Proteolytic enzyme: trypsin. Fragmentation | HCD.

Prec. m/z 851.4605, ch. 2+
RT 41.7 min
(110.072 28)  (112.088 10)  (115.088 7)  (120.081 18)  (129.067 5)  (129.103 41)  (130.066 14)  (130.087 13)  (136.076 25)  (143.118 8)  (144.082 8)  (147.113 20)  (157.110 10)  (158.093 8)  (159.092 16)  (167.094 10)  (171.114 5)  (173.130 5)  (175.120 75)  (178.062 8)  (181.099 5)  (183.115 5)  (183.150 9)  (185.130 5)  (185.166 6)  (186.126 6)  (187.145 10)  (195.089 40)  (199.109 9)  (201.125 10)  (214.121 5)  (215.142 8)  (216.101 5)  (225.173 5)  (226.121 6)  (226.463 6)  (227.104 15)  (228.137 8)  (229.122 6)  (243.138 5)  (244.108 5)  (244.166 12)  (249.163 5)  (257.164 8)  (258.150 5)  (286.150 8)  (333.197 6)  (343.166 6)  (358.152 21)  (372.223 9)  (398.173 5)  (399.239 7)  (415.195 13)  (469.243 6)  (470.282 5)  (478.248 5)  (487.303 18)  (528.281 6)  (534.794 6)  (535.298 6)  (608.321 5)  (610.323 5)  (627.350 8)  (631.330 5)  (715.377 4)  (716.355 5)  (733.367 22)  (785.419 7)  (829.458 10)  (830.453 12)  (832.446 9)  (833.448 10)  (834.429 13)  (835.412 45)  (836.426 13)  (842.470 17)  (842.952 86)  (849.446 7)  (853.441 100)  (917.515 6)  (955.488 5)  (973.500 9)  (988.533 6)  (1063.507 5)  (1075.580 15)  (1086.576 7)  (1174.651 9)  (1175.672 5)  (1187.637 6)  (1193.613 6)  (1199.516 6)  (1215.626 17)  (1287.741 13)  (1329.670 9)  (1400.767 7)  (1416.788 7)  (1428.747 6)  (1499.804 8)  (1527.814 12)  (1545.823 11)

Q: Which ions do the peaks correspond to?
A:
- 112.088: imm. R-17
- 157.110: y_1-18
- 158.093: y_1-17
- 175.120: y_1
- 257.164: y_2-17
- 286.150: b_2
- 343.166: int(ENV)
- 398.173: b_3-17
- 415.195: b_3
- 470.282: y_4-17
- 478.248: b_9-18(2+)
- 487.303: y_4
- 528.281: b_4
- 534.794: b_10-18(2+)
- 535.298: b_10-18(2+) 13C
- 608.321: b_11(2+)
- 610.323: b_5-17
- 627.350: b_5
- 785.419: b_7
- 842.470: precursor-18(2+)
- 842.952: precursor-17(2+)
- 917.515: y_8
- 955.488: b_9-18
- 973.500: b_9
- 988.533: y_9
- 1075.580: y_10
- 1086.576: b_10
- 1174.651: y_11
- 1187.637: a_11
- 1215.626: b_11
- 1287.741: y_12
- 1329.670: b_12
- 1416.788: y_13
- 1428.747: b_13
- 1527.814: b_14
- 1545.823: y_14

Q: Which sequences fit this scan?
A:
#1 REELVSASTIENVVR (99%)

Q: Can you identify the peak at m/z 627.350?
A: The peak at m/z 627.350 is the ion b_5, which here means the first 5 residues (REELV), charge 1+.